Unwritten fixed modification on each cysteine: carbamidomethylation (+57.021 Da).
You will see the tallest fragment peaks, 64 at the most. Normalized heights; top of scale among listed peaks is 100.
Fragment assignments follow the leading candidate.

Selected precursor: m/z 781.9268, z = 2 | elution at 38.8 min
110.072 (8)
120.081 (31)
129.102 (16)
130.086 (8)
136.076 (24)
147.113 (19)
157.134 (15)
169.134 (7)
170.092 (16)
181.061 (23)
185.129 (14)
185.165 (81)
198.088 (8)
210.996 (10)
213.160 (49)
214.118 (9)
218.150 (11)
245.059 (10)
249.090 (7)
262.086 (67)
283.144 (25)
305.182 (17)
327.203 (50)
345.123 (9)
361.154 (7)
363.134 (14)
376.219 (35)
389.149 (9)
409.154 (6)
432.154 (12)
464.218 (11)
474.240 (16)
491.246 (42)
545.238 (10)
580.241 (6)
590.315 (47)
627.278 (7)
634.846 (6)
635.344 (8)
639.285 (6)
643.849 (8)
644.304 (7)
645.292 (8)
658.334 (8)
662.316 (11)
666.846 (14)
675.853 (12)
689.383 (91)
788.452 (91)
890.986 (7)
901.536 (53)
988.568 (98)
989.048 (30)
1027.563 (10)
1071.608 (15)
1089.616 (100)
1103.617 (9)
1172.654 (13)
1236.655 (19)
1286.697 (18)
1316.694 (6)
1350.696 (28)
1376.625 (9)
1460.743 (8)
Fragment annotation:
| m/z | ion |
|---|---|
| 147.113 | y1 |
| 218.150 | y2 |
| 305.182 | y3 |
| 376.219 | y4 |
| 491.246 | y5 |
| 590.315 | y6 |
| 689.383 | y7 |
| 788.452 | y8 |
| 901.536 | y9 |
| 988.568 | y10 |
| 1089.616 | y11 |
| 1236.655 | y12 |
| 1350.696 | y13 |
| 675.853 | y13++ |
| 213.160 | b2 |
| 327.203 | b3 |
| 474.240 | b4 |
| 662.316 | b6 |
| 129.102 | y1-H2O |
| 130.086 | y1-NH3 |
| 1071.608 | y11-H2O |
| 1172.654 | y12-CH4SO |
| 1286.697 | y13-CH4SO |
| 643.849 | y13-CH4SO++ |
| 666.846 | y13-H2O++ |
| 644.304 | b6-H2O |
| 645.292 | b6-NH3 |
| 185.165 | a2 |
| 214.118 | internal VN |
| 249.090 | internal M[Oxidation]T |
| 262.086 | internal NM[Oxidation] |
| 345.123 | internal NM[Oxidation]T-H2O |
| 361.154 | internal VNM[Oxidation] |
| 363.134 | internal NM[Oxidation]T |
Proposed peptide: IVNM[Oxidation]TSLVVVDASAK (99%)
Modified residues: oxidation on M4
Molecular formula: C67H119N17O23S
Calculated mass: 1561.8385 Da
Precursor error: +0.3 ppm
Bond coverage: 13 of 14
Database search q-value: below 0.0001
Observed mass: 1561.839 Da

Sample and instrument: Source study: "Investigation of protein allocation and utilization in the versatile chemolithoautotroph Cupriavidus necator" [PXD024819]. Biological source: Cupriavidus necator H16. Cleavage enzyme: trypsin. For these measurements the instrument was Q Exactive HF and fragmentation was done by HCD.